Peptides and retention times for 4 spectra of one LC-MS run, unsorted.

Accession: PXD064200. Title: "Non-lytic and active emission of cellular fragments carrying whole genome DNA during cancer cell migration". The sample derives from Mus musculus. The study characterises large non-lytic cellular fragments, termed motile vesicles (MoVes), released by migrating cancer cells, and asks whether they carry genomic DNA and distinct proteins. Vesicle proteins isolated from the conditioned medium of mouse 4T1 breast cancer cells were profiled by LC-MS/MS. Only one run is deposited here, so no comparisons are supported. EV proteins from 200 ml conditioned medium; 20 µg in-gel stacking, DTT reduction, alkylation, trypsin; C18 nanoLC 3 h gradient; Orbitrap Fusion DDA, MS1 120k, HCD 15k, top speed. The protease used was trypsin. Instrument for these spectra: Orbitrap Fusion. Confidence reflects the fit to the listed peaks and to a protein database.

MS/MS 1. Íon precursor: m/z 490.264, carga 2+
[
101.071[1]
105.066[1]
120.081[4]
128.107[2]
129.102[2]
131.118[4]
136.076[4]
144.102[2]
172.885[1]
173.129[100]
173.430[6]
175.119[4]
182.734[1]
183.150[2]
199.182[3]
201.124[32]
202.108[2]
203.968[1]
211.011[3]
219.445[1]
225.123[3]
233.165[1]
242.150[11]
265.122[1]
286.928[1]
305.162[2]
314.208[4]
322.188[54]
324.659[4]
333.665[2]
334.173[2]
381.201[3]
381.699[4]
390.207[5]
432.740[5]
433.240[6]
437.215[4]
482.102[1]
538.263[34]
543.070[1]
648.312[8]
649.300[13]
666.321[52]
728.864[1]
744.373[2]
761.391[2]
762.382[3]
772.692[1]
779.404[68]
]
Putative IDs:
#1 SIIQTDFR (99%)
Assigned peaks:
mz,ion
175.12,y1+
322.19,y2+
437.22,y3+
538.26,y4+
666.32,y5+
333.67,y5++
779.40,y6+
390.21,y6++
201.12,b2+
314.21,b3+
305.16,y2-NH3+
648.31,y5-H2O+
649.30,y5-NH3+
324.66,y5-H2O++
761.39,y6-H2O+
762.38,y6-NH3+
381.20,y6-H2O++
173.13,a2+
242.15,internal-IQ
101.07,immonium Q
120.08,immonium F
Retention time: 79.4 min

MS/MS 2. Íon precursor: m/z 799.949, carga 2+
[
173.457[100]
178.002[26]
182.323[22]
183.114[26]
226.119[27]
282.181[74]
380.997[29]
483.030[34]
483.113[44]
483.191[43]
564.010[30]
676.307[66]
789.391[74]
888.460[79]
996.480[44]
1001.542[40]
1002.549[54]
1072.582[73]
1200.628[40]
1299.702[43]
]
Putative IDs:
#1 ISVVQALVLTQQYH (99%)
Assigned peaks:
mz,ion
676.31,y5+
789.39,y6+
888.46,y7+
1001.54,y8+
1072.58,y9+
1299.70,y11+
183.11,b2-H2O+
282.18,b3-H2O+
Retention time: 127.1 min

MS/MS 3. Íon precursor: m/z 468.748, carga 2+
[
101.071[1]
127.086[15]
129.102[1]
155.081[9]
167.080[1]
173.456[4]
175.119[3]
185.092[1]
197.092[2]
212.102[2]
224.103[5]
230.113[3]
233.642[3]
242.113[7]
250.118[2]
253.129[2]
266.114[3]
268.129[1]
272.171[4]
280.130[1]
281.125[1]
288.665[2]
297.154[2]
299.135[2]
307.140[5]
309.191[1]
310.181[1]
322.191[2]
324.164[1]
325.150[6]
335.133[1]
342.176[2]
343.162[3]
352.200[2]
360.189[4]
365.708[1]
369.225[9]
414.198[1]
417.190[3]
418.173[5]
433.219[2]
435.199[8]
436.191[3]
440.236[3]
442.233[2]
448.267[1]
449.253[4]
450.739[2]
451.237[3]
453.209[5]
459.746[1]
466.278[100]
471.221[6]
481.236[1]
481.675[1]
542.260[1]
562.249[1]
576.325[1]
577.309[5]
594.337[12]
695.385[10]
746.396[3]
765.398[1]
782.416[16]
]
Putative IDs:
#1 GPSTQPPPR (99%)
Assigned peaks:
mz,ion
175.12,y1+
272.17,y2+
369.23,y3+
466.28,y4+
233.64,y4++
594.34,y5+
695.39,y6+
782.42,y7+
440.24,y8++
155.08,b2+
242.11,b3+
343.16,b4+
471.22,b5+
352.20,y3-NH3+
448.27,y4-H2O+
449.25,y4-NH3+
577.31,y5-NH3+
224.10,b3-H2O+
325.15,b4-H2O+
453.21,b5-H2O+
127.09,a2+
459.75,p-H2O++
167.08,internal-PS-H2O
185.09,internal-PS
212.10,internal-TQ-H2O
230.11,internal-TQ
414.20,internal-PSTQ
101.07,immonium Q
Retention time: 28.8 min

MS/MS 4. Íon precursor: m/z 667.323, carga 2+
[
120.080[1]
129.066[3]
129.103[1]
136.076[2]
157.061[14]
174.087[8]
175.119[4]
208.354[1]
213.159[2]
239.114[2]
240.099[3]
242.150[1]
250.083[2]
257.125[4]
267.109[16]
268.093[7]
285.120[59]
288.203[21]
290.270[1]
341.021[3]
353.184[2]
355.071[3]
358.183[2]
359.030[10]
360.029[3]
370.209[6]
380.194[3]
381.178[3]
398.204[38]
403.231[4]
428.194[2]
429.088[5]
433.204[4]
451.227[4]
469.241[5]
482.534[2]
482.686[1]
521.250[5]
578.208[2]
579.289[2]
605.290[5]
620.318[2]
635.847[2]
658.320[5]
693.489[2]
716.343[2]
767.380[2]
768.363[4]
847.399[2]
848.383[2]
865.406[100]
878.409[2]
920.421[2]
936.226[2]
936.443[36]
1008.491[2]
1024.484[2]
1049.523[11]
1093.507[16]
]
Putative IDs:
#1 (fo)-QQLAPYSDDLR (90%)
Assigned peaks:
mz,ion
175.12,y1+
288.20,y2+
403.23,y3+
605.29,y5+
865.41,y7+
433.20,y7++
936.44,y8+
1049.52,y9+
157.06,b1+
285.12,b2+
398.20,b3+
469.24,b4+
847.40,y7-H2O+
848.38,y7-NH3+
267.11,b2-H2O+
268.09,b2-NH3+
380.19,b3-H2O+
381.18,b3-NH3+
451.23,b4-H2O+
129.07,a1+
257.13,a2+
370.21,a3+
658.32,p-H2O++
242.15,internal-QL
578.21,internal-PYSDD
136.08,immonium Y
Retention time: 99.8 min